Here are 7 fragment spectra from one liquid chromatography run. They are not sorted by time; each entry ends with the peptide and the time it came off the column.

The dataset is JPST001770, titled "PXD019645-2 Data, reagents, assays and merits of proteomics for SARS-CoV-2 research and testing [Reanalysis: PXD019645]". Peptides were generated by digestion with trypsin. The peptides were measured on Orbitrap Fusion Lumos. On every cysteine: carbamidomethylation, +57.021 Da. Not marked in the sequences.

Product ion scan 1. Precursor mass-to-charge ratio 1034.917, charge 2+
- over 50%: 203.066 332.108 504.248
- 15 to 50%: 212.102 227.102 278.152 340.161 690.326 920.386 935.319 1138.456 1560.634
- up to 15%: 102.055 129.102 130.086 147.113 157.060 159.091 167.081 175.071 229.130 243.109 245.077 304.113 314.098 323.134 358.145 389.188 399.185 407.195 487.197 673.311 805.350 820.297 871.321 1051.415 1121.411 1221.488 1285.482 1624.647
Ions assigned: 147.113 (y1 +K), 278.152 (y2 +M), 407.195 (y3 +E), 504.248 (y4 +P), 690.326 (y5 +W), 805.350 (y6 +D), 920.386 (y7 +D), 1051.415 (y8 +M), 1138.456 (y9 +S), 1285.482 (y10 +M[+15.9949]), 1624.647 (y13 +PNQ), 203.066 (b2 +SD), 332.108 (b3 +E), 129.102 (y1-H2O), 130.086 (y1-NH3), 389.188 (y3-H2O), 1221.488 (y10-CH4SO), 1560.634 (y13-CH4SO), 314.098 (b3-H2O), 175.071 (a2), 304.113 (a3), 212.102 (internal-PN), 227.102 (internal-PE), 243.109 (internal-NQ), 245.077 (internal-DE), 340.161 (internal-PNQ), 358.145 (internal-PEM), 487.197 (internal-PNQM[+15.9949]), 102.055 (imm. E), 159.091 (imm. W)
Plausible peptides: {"SDELPNQM[+15.9949]SMDDWPEMK": "99%"}
RT (min): 12.0

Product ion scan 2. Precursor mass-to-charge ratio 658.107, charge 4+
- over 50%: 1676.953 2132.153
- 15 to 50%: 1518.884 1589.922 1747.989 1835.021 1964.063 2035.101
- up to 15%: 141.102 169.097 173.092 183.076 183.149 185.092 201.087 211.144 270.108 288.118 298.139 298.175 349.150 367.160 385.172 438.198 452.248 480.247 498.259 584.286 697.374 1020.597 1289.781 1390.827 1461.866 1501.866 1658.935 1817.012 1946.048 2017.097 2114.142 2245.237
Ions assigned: 584.286 (y6), 697.374 (y7 +L), 1020.597 (y10 +PLL), 1289.781 (y12 +LR), 1390.827 (y13 +T), 1461.866 (y14 +A), 1518.884 (y15 +G), 1589.922 (y16 +A), 1676.953 (y17 +S), 1747.989 (y18 +A), 1835.021 (y19 +S), 1964.063 (y20 +E), 2035.101 (y21 +A), 2132.153 (y22 +P), 2245.237 (y23 +L), 201.087 (b2 +EA), 288.118 (b3 +S), 385.172 (b4 +P), 498.259 (b5 +L), 1501.866 (y15-NH3), 1658.935 (y17-H2O), 1817.012 (y19-H2O), 1946.048 (y20-H2O), 2017.097 (y21-H2O), 2114.142 (y22-H2O), 183.076 (b2-H2O), 270.108 (b3-H2O), 367.160 (b4-H2O), 480.247 (b5-H2O), 173.092 (a2), 141.102 (internal-PA-CO), 169.097 (internal-PA), 183.149 (internal-PL-CO), 185.092 (internal-SP), 211.144 (internal-PL), 298.139 (internal-PAE), 298.175 (internal-SPL)
Plausible peptides: {"EASPLPAESASAGATLRPLLLSGHGAR": "99%"}
RT (min): 11.6

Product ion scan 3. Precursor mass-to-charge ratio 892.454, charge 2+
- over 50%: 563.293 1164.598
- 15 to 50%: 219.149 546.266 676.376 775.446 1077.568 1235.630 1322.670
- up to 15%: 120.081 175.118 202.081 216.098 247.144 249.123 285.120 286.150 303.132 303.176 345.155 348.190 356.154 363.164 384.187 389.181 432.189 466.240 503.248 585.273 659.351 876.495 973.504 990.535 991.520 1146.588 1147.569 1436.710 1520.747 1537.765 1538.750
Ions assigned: 175.118 (y1 +R), 303.176 (y2 +Q), 466.240 (y3 +Y), 563.293 (y4 +P), 676.376 (y5 +L), 775.446 (y6 +V), 876.495 (y7 +T), 990.535 (y8 +N), 1077.568 (y9 +S), 1164.598 (y10 +S), 1235.630 (y11 +A), 1322.670 (y12 +S), 1436.710 (y13 +N), 1537.765 (y14 +T), 247.144 (b2 +VF), 348.190 (b3 +T), 286.150 (y2-NH3), 546.266 (y4-NH3), 659.351 (y5-NH3), 973.504 (y8-NH3), 1146.588 (y10-H2O), 1147.569 (y10-NH3), 219.149 (a2), 202.081 (internal-NS), 216.098 (internal-TN), 249.123 (internal-FT), 345.155 (internal-FTN-H2O), 363.164 (internal-FTN), 389.181 (internal-PYQ), 120.081 (imm. F)
Plausible peptides: {"VFTNSASSNTVLPYQR": "99%"}
RT (min): 9.8

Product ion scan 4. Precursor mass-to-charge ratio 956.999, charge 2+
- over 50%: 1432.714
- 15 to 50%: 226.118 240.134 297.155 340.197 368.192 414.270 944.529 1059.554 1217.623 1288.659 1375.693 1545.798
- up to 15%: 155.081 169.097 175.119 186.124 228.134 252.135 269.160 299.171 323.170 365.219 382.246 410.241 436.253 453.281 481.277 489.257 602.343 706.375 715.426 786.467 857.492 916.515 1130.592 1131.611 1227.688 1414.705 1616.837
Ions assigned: 175.119 (y1 +R), 489.257 (y4 +GWA), 602.343 (y5 +L), 715.426 (y6 +L), 786.467 (y7 +A), 857.492 (y8 +A), 944.529 (y9 +S), 1059.554 (y10 +D), 1130.592 (y11 +A), 1217.623 (y12 +S), 1288.659 (y13 +A), 1375.693 (y14 +S), 1432.714 (y15 +G), 1545.798 (y16 +L), 1616.837 (y17 +A), 226.118 (b3 +AGP), 297.155 (b4 +A), 368.192 (b5 +A), 481.277 (b6 +L), 1414.705 (y15-H2O), 269.160 (a4), 340.197 (a5), 453.281 (a6), 155.081 (internal-GP), 169.097 (internal-PA), 240.134 (internal-PAA), 410.241 (internal-PAALG)
Plausible peptides: {"AGPAALGSASADSAALLGWAR": "99%"}
RT (min): 14.5

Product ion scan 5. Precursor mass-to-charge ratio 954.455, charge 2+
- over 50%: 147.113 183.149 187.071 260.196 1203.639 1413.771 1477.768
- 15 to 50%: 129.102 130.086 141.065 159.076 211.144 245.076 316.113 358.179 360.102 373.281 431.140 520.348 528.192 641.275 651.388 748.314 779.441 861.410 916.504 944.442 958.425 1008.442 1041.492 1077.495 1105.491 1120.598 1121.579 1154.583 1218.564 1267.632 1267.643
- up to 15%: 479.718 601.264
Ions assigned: 147.113 (y1 +K), 260.196 (y2 +L), 373.281 (y3 +L), 520.348 (y4 +F), 651.388 (y5 +M), 779.441 (y6 +Q), 916.504 (y7 +H), 1120.598 (y9 +GF), 1267.632 (y10 +M[+15.9949]), 1477.768 (y12 +PI), 187.071 (b2 +AD), 316.113 (b3 +E), 431.140 (b4 +D), 528.192 (b5 +P), 641.275 (b6 +I), 129.102 (y1-H2O), 130.086 (y1-NH3), 1203.639 (y10-CH4SO), 1413.771 (y12-CH4SO), 159.076 (a2), 183.149 (internal-PI-CO), 211.144 (internal-PI), 245.076 (internal-DE), 358.179 (internal-PIM[+15.9949]), 360.102 (internal-DED)
Plausible peptides: {"ADEDPIM[+15.9949]GFHQMFLLK": "99%"}
RT (min): 14.3

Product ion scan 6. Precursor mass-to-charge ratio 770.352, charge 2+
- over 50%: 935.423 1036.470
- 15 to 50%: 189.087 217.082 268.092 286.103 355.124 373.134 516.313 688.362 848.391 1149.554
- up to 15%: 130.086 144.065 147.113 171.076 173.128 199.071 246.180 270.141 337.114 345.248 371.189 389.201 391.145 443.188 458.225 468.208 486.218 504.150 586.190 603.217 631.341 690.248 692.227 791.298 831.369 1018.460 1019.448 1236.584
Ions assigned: 147.113 (y1 +K), 246.180 (y2 +V), 345.248 (y3 +V), 516.313 (y5 +GN), 631.341 (y6 +D), 688.362 (y7 +G), 848.391 (y8 +C), 935.423 (y9 +S), 1036.470 (y10 +T), 1149.554 (y11 +I), 1236.584 (y12 +S), 217.082 (b2 +DT), 391.145 (b4 +SS), 130.086 (y1-NH3), 831.369 (y8-NH3), 1018.460 (y10-H2O), 1019.448 (y10-NH3), 199.071 (b2-H2O), 286.103 (b3-H2O), 373.134 (b4-H2O), 486.218 (b5-H2O), 189.087 (a2), 389.201 (internal-TSSI)
Plausible peptides: {"DTSSITSCGDGNVVK": "99%"}
RT (min): 7.0

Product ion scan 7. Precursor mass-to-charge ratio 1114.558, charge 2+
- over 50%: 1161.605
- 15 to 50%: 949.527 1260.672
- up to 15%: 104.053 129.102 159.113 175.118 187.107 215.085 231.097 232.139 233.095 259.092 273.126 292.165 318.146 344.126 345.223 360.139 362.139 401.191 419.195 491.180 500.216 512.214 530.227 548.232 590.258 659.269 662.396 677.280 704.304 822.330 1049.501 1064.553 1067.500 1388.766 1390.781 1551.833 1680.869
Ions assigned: 175.118 (y1 +R), 232.139 (y2 +G), 345.223 (y3 +I), 662.396 (y6 +GFI), 949.527 (y9 +GMV), 1064.553 (y10 +D), 1161.605 (y11 +P), 1260.672 (y12 +V), 1388.766 (y13 +K), 1551.833 (y14 +Y), 1680.869 (y15 +E), 187.107 (b2 +SV), 318.146 (b3 +M), 419.195 (b4 +T), 548.232 (b5 +E), 677.280 (b6 +E), 1067.500 (b9 +YKV), 530.227 (b5-H2O), 659.269 (b6-H2O), 822.330 (b7-H2O), 1049.501 (b9-H2O), 159.113 (a2), 215.085 (internal-MT-H2O), 231.097 (internal-TE), 233.095 (internal-MT), 259.092 (internal-EE), 292.165 (internal-YK), 344.126 (internal-MTE-H2O), 360.139 (internal-TEE), 362.139 (internal-MTE), 491.180 (internal-MTEE), 500.216 (internal-PDGMV), 104.053 (imm. M)
Plausible peptides: {"SVMTEEYKVPDGMVGFIIGR": "99%"}
RT (min): 14.8